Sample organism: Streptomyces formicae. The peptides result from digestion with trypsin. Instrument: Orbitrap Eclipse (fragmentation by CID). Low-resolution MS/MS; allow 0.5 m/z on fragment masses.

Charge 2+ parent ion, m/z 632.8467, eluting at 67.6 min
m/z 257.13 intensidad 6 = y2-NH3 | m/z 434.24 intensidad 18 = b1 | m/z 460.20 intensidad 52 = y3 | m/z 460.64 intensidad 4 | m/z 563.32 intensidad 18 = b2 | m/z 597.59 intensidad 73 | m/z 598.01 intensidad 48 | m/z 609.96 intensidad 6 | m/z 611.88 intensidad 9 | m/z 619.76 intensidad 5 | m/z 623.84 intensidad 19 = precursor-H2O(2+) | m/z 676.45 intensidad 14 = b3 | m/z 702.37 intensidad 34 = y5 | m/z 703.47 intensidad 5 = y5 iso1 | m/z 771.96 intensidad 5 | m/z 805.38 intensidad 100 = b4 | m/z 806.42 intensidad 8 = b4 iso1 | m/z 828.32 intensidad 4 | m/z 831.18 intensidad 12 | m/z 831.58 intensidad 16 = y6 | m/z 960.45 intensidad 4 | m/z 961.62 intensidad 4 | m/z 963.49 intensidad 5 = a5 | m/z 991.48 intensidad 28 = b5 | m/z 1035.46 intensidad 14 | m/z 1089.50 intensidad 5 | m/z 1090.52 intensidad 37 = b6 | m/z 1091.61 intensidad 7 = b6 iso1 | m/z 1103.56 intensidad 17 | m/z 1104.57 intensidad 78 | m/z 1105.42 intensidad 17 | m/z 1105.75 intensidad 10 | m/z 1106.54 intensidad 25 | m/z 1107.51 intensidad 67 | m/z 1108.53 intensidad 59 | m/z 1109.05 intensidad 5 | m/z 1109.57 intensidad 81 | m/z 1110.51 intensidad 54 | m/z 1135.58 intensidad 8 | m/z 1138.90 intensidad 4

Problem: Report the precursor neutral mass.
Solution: Neutral mass: 1263.679 Da; formula: (m/z − 1.00728) × 2.

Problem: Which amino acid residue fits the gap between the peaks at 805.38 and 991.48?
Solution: The residue matching the gap of 186.10 is tryptophan (W), residue mass 186.08.

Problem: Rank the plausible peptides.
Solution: [TMTpro]-EELEWVR
Chance of being right: 0.99

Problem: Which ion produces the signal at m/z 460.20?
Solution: The peak at m/z 460.20 is assigned to y3, which represents the last 3 residues (WVR), charge 1+.

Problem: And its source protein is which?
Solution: Energy-dependent translational throttle protein EttA (ettA, A0A291Q8M3), residues 268 to 274.